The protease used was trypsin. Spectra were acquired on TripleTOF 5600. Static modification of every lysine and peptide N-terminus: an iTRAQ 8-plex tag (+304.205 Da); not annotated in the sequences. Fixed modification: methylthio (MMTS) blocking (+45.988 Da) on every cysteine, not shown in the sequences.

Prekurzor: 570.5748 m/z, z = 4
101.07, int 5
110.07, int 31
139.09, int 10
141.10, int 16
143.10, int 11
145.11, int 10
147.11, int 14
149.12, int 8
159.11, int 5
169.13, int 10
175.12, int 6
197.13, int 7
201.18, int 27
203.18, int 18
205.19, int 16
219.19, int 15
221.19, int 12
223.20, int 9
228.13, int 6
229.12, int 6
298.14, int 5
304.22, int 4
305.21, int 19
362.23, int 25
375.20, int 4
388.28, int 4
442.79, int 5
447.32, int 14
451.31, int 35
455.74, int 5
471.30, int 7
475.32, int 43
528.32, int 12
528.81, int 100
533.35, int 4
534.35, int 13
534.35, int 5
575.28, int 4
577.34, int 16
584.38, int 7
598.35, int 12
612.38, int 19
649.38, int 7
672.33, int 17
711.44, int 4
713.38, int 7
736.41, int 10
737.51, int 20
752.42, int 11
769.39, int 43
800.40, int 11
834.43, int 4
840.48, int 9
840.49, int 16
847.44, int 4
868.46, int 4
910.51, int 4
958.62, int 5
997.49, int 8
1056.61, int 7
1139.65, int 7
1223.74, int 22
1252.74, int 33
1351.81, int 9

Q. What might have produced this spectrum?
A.
1) KFGDPVVQSDM(ox)K, 99%

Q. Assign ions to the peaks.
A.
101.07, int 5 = unassigned
110.07, int 31 = unassigned
139.09, int 10 = unassigned
141.10, int 16 = unassigned
143.10, int 11 = unassigned
145.11, int 10 = unassigned
147.11, int 14 = unassigned
149.12, int 8 = unassigned
159.11, int 5 = unassigned
169.13, int 10 = unassigned
175.12, int 6 = unassigned
197.13, int 7 = unassigned
201.18, int 27 = unassigned
203.18, int 18 = unassigned
205.19, int 16 = unassigned
219.19, int 15 = unassigned
221.19, int 12 = unassigned
223.20, int 9 = unassigned
228.13, int 6 = unassigned
229.12, int 6 = unassigned
298.14, int 5 = unassigned
304.22, int 4 = unassigned
305.21, int 19 = cleaved tag
362.23, int 25 = unassigned
375.20, int 4 = unassigned
388.28, int 4 = unassigned
442.79, int 5 = b2++
447.32, int 14 = unassigned
451.31, int 35 = y1+
455.74, int 5 = y5-H2O++
471.30, int 7 = b3++
475.32, int 43 = unassigned
528.32, int 12 = unassigned
528.81, int 100 = b4++
533.35, int 4 = unassigned
534.35, int 13 = unassigned
534.35, int 5 = y2-CH4SO+
575.28, int 4 = unassigned
577.34, int 16 = b5++
584.38, int 7 = unassigned
598.35, int 12 = y2+
612.38, int 19 = unassigned
649.38, int 7 = y3-CH4SO+
672.33, int 17 = unassigned
711.44, int 4 = unassigned
713.38, int 7 = y3+
736.41, int 10 = y4-CH4SO+
737.51, int 20 = b1+
752.42, int 11 = unassigned
769.39, int 43 = unassigned
800.40, int 11 = y4+
834.43, int 4 = unassigned
840.48, int 9 = unassigned
840.49, int 16 = unassigned
847.44, int 4 = unassigned
868.46, int 4 = unassigned
910.51, int 4 = unassigned
958.62, int 5 = unassigned
997.49, int 8 = unassigned
1056.61, int 7 = b4+
1139.65, int 7 = unassigned
1223.74, int 22 = unassigned
1252.74, int 33 = b6+
1351.81, int 9 = b7+
Likely interfering peptide: GIHVEVPPAEAER (3+), giving y1+ 175.12, y3+ 375.20, b2+ 475.32, b3+ 612.38, y6+ 672.33, b4+ 711.44, b5+ 840.48